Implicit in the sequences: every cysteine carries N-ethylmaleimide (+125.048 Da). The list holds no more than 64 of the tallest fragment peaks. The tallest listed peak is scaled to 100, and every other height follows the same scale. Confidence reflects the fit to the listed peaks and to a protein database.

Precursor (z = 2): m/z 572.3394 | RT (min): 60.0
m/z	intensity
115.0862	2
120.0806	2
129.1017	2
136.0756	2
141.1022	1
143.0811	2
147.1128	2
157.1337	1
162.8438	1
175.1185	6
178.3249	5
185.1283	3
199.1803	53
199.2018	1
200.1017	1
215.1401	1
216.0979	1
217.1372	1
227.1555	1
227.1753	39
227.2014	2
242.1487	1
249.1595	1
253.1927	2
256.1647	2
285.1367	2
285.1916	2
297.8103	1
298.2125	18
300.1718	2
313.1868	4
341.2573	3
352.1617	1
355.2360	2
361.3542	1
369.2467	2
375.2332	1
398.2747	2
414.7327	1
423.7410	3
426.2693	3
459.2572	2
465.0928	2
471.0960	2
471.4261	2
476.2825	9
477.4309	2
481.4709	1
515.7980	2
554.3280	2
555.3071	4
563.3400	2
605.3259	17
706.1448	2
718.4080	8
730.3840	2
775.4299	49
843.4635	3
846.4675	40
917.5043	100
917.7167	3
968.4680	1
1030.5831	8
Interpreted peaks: 917.5043 -> y9, 199.1803 -> a2, 775.4299 -> y7, 846.4675 -> y8, 227.1753 -> b2, 298.2125 -> b3, 605.3259 -> y5, 476.2825 -> y4, 718.4080 -> y6, 1030.5831 -> y10, 175.1185 -> y1, 313.1868 -> internal-LAAG, 185.1283 -> internal-LA, 423.7410 -> y8^2+, 426.2693 -> b5, 341.2573 -> a4, 143.0811 -> internal-AA, 398.2747 -> a5, 369.2467 -> b4, 563.3400 -> precursor-H2O^2+, 256.1647 -> internal-LAA, 459.2572 -> y9^2+, 515.7980 -> y10^2+, 115.0862 -> internal-AA-CO, 157.1337 -> internal-LA-CO, 375.2332 -> y3, 200.1017 -> internal-AAG, 242.1487 -> internal-AGL, 414.7327 -> y8-H2O^2+
Proposed sequence: LLAAGLETSLR (prob. 99%)
PTMs: none; Calculated mass: 1142.6659 Da; Precursor mass error: -1.5 ppm; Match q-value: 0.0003

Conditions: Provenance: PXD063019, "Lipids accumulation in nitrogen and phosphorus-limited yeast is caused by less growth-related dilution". Species listed for the study: Yarrowia lipolytica and Rhodotorula toruloides. The sample: strain: IFO0880; material: cells; method: label-free data-dependent acquisition, Orbitrap Fusion Lumos. Peptides were produced with trypsin as the protease. Fragmentation: HCD.